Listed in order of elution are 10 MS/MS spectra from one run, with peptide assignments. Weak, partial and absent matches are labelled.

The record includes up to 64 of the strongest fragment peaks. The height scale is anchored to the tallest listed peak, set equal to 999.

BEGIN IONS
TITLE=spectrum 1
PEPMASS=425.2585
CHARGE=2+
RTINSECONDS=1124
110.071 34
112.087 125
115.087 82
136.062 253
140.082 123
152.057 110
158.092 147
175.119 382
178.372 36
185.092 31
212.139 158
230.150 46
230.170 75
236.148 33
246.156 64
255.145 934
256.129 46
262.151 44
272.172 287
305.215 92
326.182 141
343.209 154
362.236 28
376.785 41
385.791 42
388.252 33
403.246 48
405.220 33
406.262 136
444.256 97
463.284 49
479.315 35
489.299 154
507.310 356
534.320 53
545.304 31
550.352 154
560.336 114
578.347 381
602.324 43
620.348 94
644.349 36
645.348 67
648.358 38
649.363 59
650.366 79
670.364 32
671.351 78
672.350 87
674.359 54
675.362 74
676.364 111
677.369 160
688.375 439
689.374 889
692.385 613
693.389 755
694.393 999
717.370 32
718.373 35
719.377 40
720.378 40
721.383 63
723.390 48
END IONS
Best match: unassigned

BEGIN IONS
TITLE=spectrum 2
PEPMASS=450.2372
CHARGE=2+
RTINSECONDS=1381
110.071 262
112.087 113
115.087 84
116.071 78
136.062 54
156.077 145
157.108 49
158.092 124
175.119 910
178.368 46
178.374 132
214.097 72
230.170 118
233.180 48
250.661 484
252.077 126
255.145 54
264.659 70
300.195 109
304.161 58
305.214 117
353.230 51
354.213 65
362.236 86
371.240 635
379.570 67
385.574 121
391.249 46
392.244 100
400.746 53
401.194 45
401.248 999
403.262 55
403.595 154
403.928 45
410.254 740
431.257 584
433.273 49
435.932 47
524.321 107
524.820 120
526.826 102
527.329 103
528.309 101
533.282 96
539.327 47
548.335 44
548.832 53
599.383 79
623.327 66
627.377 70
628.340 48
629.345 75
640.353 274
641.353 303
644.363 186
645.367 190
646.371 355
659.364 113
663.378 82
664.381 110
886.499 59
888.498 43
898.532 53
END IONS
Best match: no confident match

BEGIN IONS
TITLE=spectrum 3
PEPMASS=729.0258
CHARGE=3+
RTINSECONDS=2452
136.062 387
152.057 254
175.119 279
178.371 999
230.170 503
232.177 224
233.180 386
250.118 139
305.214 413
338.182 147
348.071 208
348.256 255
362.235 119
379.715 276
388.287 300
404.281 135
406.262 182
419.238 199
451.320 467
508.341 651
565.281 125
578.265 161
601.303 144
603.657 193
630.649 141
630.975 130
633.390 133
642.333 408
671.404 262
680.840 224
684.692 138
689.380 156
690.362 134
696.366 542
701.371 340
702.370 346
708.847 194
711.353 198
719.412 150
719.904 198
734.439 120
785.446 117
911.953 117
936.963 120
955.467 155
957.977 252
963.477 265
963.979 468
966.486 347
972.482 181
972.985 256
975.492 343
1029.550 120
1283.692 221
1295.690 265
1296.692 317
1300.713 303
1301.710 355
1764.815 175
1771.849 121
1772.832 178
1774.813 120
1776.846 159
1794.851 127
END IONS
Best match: (tmtpro)-GNRGS(ph)GGGQGSTNYGK(tmtpro) (95%)
Theoretical neutral mass: 2184.0570 Da | Error: -0.7 ppm | Backbone bonds with an ion: 6 of 15 | Protein match: Heterogeneous nuclear ribonucleoprotein A/B (Hnrnpab, Q99020)
Fragment ions:
y(1) +K(tmtpro)	451.32
y(2) +G	508.34
y(3) +Y	671.40
y(4) +N	785.45
b(1) +(tmtpro)-G	362.24
b(9)^2	578.27
b(5)-98^2	379.72
b(11)-98^2	601.30
b(13)-98^2	708.85
precursor-98^3	696.37
whole tag	305.21

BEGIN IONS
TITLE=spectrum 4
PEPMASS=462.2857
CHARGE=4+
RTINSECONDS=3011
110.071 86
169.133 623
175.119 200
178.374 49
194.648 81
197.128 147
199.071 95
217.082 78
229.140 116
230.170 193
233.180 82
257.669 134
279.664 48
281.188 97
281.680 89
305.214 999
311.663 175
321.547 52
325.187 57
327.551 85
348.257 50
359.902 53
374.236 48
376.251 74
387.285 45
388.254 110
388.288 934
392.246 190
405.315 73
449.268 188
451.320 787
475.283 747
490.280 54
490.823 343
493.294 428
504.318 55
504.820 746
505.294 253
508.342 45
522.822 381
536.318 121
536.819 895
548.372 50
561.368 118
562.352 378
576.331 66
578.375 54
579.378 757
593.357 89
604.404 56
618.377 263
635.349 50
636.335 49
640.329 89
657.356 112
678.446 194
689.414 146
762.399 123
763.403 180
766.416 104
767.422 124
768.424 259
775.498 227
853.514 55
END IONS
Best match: no confident match

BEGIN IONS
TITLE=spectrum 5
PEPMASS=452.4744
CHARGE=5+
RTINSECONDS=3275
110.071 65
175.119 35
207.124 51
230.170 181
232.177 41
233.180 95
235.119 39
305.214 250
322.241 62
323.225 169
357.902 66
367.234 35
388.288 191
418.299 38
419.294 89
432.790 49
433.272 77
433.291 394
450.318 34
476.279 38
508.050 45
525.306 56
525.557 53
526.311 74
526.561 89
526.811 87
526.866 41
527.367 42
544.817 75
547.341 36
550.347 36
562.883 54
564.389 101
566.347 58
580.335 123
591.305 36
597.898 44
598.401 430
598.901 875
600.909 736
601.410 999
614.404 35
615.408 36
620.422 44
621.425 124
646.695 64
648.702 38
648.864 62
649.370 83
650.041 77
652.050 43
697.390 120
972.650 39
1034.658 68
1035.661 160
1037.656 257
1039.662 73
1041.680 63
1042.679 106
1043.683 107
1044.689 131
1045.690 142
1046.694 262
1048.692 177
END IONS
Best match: not identified

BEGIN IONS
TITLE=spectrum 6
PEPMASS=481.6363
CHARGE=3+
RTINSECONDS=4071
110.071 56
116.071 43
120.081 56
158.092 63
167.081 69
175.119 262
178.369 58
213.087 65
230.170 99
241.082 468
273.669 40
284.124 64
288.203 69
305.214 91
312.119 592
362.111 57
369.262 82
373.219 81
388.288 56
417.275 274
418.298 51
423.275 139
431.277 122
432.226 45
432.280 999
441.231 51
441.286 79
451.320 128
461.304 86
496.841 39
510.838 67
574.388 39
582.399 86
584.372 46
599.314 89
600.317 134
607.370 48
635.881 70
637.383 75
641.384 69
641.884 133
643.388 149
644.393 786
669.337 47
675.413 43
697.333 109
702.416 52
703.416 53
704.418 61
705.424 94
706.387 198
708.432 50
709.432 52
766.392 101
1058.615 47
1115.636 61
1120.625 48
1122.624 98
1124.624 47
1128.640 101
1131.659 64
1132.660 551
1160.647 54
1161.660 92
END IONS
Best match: (tmtpro)-K(tmtpro)PSVFTR (75%)
Fragment ions:
y(1) +R	175.12
y(6)	706.39
b(1)^2 +(tmtpro)-K(tmtpro)	369.26
b(3)^2 +PS	461.30
b(4)^2 +V	510.84
b(5)^2 +F	584.37
y(1)-17	158.09
Imm-F	120.08
whole tag	305.21

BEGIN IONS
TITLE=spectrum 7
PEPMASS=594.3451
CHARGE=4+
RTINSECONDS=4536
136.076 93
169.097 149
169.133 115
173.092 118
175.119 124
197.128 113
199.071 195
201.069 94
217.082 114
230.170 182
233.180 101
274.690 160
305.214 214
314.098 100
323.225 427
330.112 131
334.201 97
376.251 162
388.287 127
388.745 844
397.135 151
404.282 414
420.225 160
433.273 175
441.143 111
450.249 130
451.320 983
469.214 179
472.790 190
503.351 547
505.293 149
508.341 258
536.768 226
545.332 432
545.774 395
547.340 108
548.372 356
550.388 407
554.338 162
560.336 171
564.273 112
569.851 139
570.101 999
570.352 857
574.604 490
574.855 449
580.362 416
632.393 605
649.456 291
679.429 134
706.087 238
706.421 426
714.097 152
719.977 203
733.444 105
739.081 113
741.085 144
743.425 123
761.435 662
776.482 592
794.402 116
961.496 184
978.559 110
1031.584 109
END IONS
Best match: no reliable match

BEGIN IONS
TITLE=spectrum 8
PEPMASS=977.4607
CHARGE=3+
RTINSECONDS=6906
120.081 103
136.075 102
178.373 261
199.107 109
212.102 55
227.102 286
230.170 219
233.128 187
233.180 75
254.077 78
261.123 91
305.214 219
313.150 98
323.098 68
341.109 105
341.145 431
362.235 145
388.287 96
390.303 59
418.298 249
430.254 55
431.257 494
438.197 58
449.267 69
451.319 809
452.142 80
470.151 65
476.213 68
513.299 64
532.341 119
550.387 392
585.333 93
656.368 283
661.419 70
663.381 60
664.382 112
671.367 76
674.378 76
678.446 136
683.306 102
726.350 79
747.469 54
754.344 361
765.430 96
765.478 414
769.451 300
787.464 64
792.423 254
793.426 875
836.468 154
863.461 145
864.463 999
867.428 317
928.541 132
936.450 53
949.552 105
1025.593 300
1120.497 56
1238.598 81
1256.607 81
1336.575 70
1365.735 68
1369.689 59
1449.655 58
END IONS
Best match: (tmtpro)-GS(ph)PGALS(ph)SDSELPENPYSQVK(tmtpro) (60%); (tmtpro)-GS(ph)PGALSS(ph)DSELPENPYSQVK(tmtpro) (20%); (tmtpro)-GS(ph)PGALSSDS(ph)ELPENPYSQVK(tmtpro) (20%)
The doubt is over which residue is modified.
Protein match: Cingulin (Cgn, P59242)
Fragment ions for the leading candidate:
y(1) +K(tmtpro)	451.32
y(2) +V	550.39
y(3) +Q	678.45
y(4) +S	765.48
y(5) +Y	928.54
y(6) +P	1025.59
y(6)^2	513.30
y(9) +PEN	1365.74
b(1) +(tmtpro)-G	362.24
b(4) +S(ph)PG	683.31
b(5) +A	754.34
b(6) +L	867.43
y(3)-17	661.42
y(4)-18	747.47
b(2)-98	431.26
b(4)-98	585.33
b(5)-98	656.37
b(6)-98	769.45
b(7)-98	936.45
a(5)	726.35
int PE-28	199.11
int NP	212.10
int PE	227.10
int PY-28	233.13
int PY	261.12
int PEN	341.15
int PENP	438.20
int PYSQ	476.21
Imm-Y	136.08
whole tag	305.21

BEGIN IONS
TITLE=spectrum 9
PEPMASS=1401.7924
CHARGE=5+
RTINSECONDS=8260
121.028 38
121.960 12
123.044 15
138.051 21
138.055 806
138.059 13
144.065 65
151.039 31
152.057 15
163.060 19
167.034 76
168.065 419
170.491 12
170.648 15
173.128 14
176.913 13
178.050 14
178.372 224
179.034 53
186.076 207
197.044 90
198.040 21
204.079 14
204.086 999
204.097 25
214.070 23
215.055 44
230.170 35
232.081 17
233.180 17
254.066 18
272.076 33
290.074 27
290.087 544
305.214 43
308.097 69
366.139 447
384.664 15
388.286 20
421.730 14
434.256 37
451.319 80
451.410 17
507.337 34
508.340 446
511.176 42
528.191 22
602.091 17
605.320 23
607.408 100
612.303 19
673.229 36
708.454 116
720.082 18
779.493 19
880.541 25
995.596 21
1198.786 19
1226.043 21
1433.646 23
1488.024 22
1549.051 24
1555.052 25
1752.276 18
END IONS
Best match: none found

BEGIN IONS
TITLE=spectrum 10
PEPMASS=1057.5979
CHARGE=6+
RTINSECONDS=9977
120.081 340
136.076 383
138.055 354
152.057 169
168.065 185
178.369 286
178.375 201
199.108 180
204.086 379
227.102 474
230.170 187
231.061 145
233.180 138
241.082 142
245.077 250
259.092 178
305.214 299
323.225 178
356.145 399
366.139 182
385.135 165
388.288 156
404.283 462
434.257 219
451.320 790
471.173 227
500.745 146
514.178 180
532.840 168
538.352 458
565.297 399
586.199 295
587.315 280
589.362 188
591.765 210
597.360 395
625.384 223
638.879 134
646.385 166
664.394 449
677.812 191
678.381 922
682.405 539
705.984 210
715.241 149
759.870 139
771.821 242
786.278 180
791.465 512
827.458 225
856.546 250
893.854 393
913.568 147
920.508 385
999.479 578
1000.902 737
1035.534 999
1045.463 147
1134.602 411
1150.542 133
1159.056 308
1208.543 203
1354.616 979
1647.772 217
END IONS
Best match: no confident match

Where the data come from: The sample comes from Mus musculus. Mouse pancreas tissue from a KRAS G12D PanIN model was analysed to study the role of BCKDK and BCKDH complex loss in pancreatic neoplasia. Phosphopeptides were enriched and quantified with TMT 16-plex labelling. Recorded for this sample: material: pancreas tissue; extract: phosphopeptide enrichment (Fe-NTA). Peptides were generated by digestion with trypsin. Fragmentation: HCD; instrument: Orbitrap Fusion Lumos.